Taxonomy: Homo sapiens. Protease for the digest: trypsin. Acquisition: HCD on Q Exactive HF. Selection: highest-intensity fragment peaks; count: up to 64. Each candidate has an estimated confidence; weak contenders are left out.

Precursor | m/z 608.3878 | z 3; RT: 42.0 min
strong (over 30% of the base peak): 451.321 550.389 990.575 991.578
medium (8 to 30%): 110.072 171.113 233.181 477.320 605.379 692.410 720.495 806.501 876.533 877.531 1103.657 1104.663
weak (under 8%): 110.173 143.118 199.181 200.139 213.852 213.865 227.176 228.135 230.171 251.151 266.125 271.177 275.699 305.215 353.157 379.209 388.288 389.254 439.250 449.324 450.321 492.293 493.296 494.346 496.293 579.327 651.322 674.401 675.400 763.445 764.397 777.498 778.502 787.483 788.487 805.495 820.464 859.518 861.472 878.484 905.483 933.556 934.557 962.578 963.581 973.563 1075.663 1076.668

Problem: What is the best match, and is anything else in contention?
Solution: LLIHQSLAGGIIGVK(tmtpro) 99%

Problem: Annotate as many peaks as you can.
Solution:
| m/z | ion |
|---|---|
| 451.321 | y(1) |
| 550.389 | y(2) |
| 275.699 | y(2) 2+ |
| 720.495 | y(4) |
| 227.176 | b(2) |
| 477.320 | b(4) |
| 605.379 | b(5) |
| 692.410 | b(6) |
| 805.495 | b(7) |
| 876.533 | b(8) |
| 933.556 | b(9) |
| 990.575 | b(10) |
| 1103.657 | b(11) |
| 674.401 | b(6)-H2O |
| 787.483 | b(7)-H2O |
| 199.181 | a(2) |
| 449.324 | a(4) |
| 777.498 | a(7) |
| 962.578 | a(10) |
| 1075.663 | a(11) |
| 143.118 | internal GI-CO |
| 171.113 | internal GI |
| 228.135 | internal GGI |
| 251.151 | internal IH |
| 266.125 | internal HQ |
| 353.157 | internal HQS |
| 379.209 | internal IHQ |
| 492.293 | internal LIHQ |
| 110.072 | imm. H |
| 305.215 | whole tag |
| 877.531 | b(8) 13C |

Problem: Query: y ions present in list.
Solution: y1, y2 and y4.

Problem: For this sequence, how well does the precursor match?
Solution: That is an error of +2.8 ppm, since the calculated m/z is 608.3861.